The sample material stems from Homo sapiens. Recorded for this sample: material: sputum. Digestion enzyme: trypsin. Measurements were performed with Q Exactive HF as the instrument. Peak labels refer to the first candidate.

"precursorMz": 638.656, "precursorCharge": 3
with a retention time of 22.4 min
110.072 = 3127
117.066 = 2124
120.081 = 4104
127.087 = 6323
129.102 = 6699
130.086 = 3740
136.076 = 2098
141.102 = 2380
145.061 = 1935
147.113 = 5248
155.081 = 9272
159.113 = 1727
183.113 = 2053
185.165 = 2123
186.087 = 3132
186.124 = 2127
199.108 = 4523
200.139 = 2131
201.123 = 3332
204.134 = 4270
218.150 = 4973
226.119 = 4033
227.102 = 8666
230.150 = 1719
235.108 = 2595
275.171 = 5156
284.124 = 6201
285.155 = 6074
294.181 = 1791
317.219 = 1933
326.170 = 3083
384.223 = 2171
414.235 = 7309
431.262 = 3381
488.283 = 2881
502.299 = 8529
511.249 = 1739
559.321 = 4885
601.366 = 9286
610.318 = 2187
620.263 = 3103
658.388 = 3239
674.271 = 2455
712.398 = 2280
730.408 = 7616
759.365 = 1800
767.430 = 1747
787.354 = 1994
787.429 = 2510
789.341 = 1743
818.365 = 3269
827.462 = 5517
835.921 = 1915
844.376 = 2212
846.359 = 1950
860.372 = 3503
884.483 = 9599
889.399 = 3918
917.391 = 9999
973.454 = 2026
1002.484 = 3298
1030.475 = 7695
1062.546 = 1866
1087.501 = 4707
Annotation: {"147.113": "y1", "218.150": "y2", "317.219": "y3", "159.113": "y3 2+", "431.262": "y4", "502.299": "y5", "601.366": "y6", "730.408": "y7", "827.462": "y8", "414.235": "y8 2+", "884.483": "y9", "835.921": "y15 2+", "145.061": "b2", "846.359": "b7", "917.391": "b8", "1030.475": "b9", "1087.501": "b10", "129.102": "y1-H2O", "130.086": "y1-NH3", "200.139": "y2-H2O", "201.123": "y2-NH3", "712.398": "y7-H2O", "226.119": "b3-H2O", "117.066": "a2", "818.365": "a7", "889.399": "a8", "1002.484": "a9", "127.087": "int. GP-CO", "155.081": "int. GP", "186.087": "int. AN", "199.108": "int. PE-CO", "227.102": "int. PE", "284.124": "int. GPE", "285.155": "int. VAN", "326.170": "int. PEV", "384.223": "int. VANV", "511.249": "int. PEVAN", "610.318": "int. PEVANV", "110.072": "Imm-H", "120.081": "Imm-F"}
Matches: {"GSVTFH[+57.0215]C[+57.0215]ALGPEVANVAK": 0.70, "another sequence or form": 0.30}